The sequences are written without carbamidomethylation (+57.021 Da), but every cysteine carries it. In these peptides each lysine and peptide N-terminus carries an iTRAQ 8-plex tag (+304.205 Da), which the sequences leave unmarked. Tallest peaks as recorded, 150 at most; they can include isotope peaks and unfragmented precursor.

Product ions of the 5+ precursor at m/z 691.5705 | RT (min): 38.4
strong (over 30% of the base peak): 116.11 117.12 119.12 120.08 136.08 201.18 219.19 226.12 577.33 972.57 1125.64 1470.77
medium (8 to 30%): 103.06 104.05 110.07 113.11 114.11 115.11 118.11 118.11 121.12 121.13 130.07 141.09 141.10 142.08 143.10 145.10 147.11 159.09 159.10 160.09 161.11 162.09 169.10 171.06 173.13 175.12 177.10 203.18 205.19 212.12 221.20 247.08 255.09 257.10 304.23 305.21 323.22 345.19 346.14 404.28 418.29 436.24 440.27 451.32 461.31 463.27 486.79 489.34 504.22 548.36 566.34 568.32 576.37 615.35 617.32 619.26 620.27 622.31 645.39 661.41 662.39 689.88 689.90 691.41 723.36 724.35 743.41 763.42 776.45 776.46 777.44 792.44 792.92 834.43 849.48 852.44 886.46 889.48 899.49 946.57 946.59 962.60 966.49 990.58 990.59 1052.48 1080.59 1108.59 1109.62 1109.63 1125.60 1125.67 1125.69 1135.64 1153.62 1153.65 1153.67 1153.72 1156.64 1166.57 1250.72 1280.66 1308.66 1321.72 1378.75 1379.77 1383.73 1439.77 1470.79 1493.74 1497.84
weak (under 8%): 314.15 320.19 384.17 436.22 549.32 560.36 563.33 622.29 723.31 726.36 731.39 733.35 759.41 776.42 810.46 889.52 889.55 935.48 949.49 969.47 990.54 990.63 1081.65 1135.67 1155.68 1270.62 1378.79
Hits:
1) VRTDITYPAGFMDVISIDKTGENFR: confident, 99%
PTMs: only the fixed ones | Chemical formula: C140[13C]14H245N39[15N]2O46S | Monoisotopic mass: 3452.8223 Da | Precursor mass error: -1.8 ppm | Intensity explained: 37% | Bonds covered: 18 of 24 | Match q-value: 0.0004 | Protein: Small ribosomal subunit protein eS4 (Rps4x, P62702) | Organism: Mus musculus
Annotated peaks: y1 = 175.12, y3 = 436.24, y5 = 622.29, y6 = 723.36, y9 = 1383.73, y10 = 1470.79, y11^2+ = 792.44, y13^2+ = 899.49, b1 = 404.28, b4 = 776.45, b5 = 889.55, b6 = 990.58, b7 = 1153.65, b7^2+ = 577.33, b8 = 1250.72, b9 = 1321.72, b10 = 1378.75, b10^2+ = 689.88, b11^2+ = 763.42, b13^2+ = 886.46, b6-18 = 972.57, b6-18^2+ = 486.79, b7-18 = 1135.64, b7-18^2+ = 568.32, a6 = 962.60, int(PAG) = 226.12, int(MDV) = 346.14, int(PAGFM) = 504.22, int(PAGFMD) = 619.26, imm M = 104.05, imm Y = 136.08, cleaved tag = 305.21, reporter = 113.11, reporter = 114.11, reporter = 115.11, reporter = 116.11, reporter = 117.12, reporter = 118.11, reporter = 118.11, reporter = 119.12, reporter = 121.12

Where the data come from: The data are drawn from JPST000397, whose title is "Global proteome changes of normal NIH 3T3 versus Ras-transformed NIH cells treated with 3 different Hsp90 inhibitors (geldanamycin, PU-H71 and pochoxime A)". Organism of origin: Mus musculus. The sample: material: cultured fibroblast cells; time: 24 h treatment; medium: DMEM with 10% fetal bovine serum; mixed in run: normal NIH-3T3 and Ras-transformed NIH-3T3 cells treated with vehicle (DMSO), geldanamycin, PU-H71 or pochoxime A. The digestion used trypsin. Acquisition was done on TripleTOF 5600.